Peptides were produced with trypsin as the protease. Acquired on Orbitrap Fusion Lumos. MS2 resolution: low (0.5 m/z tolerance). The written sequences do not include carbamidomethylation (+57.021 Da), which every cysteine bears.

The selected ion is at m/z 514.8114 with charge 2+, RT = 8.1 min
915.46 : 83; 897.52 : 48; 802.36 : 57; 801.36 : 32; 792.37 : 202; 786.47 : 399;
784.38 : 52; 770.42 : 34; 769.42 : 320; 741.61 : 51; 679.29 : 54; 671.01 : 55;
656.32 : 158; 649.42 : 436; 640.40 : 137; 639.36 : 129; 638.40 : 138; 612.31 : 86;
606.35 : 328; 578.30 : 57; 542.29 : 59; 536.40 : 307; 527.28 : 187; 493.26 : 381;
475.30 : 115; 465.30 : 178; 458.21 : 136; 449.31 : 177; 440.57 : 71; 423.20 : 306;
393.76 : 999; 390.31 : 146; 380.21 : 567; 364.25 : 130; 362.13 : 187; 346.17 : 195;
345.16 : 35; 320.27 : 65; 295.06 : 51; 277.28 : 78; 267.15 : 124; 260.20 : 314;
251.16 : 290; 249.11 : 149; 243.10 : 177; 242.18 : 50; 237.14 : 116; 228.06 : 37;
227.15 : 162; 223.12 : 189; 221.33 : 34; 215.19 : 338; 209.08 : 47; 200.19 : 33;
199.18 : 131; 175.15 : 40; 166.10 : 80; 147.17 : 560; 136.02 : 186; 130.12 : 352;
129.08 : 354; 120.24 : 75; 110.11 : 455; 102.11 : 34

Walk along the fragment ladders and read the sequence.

The neutral mass is 1027.608 Da for the 2+ precursor at m/z 514.8114.

In the y series, reading runs from the C-terminus and begins at water plus a proton (19.018):
y1 147.17: +128.15 = K/Q
y2 260.20: +113.03 = L/I
y3 423.20: +163.00 = Y
y4 536.40: +113.20 = L/I
y5 649.42: +113.02 = L/I
y6 786.47: +137.05 = H
y7 915.46: +128.99 = E
From the last y ion to the intact peptide (MH+): 113.16 = L/I

Series: b; read from: N-terminus; start: a proton (1.007):
b2 243.10: +242.09 = a gap consistent with E + L/I, or K/Q + N
b3 380.21: +137.11 = H
b4 493.26: +113.05 = L/I
b5 606.35: +113.09 = L/I
b6 769.42: +163.07 = Y
Gap from the last b ion to MH+ - H2O: 241.18 = a gap consistent with K/Q + L/I

The peptide in the match is LEHLIYLK, at 1027.607 Da by calculation. The mass differences alone cannot distinguish L from I or K from Q.

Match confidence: 0.99
Assignments:
mz,ion
110.11,imm H
129.08,y1-H2O
136.02,imm Y
147.17,y1
215.19,a2
242.18,y2-H2O
243.10,b2
260.20,y2
362.13,b3-H2O
380.21,b3
393.76,y6++
423.20,y3
449.31,y7-H2O++
458.21,y7++
465.30,a4
475.30,b4-H2O
493.26,b4
536.40,y4
578.30,a5
606.35,b5
649.42,y5
769.42,b6
770.42,b6 iso1
786.47,y6
897.52,y7-H2O
915.46,y7